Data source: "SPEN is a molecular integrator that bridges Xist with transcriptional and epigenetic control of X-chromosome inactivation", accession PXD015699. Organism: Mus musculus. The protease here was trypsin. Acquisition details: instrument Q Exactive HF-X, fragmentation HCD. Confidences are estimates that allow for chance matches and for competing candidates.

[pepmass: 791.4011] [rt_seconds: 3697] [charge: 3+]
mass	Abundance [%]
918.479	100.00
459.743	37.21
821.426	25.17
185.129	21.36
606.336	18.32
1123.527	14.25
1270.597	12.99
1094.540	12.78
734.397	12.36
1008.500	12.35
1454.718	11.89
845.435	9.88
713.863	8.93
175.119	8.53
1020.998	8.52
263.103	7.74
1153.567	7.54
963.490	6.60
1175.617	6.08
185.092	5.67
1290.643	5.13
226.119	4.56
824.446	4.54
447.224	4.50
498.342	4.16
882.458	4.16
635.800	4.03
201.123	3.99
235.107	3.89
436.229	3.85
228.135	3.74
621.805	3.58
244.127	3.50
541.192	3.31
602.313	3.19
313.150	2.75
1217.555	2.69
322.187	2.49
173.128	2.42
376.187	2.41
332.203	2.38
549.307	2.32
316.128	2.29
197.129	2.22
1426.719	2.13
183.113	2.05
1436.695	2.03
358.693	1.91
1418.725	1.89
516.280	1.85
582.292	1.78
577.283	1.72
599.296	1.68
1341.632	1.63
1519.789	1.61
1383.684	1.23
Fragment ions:
- y1, 175.119
- int PS, 185.092
- b2, 185.129
- int LN, 228.135
- int FD-CO, 235.107
- int DK, 244.127
- int FD, 263.103
- int PSQ, 313.150
- y2, 322.187
- int LFD, 376.187
- y3, 436.229
- b4, 447.224
- y8^2, 459.743
- int FDYD, 541.192
- b10^2, 599.296
- y5, 606.336
- y6, 734.397
- y7, 821.426
- y15^2, 824.446
- y8, 918.479
- y17^2, 963.490
- y18^2, 1020.998
- y19^2, 1094.540
- y11, 1175.617
- y12, 1290.643
- b12, 1341.632
- a13, 1426.719
- b13-H2O, 1436.695
- b13, 1454.718
- y14, 1519.789
Putative peptide: ALFDYDKTKDSGLPSQGLNFR, firm
Modifications: none | Molecular formula: C106H162N28O34 | Error: +0.3 ppm | Explained intensity: 73% | Organism: Mus musculus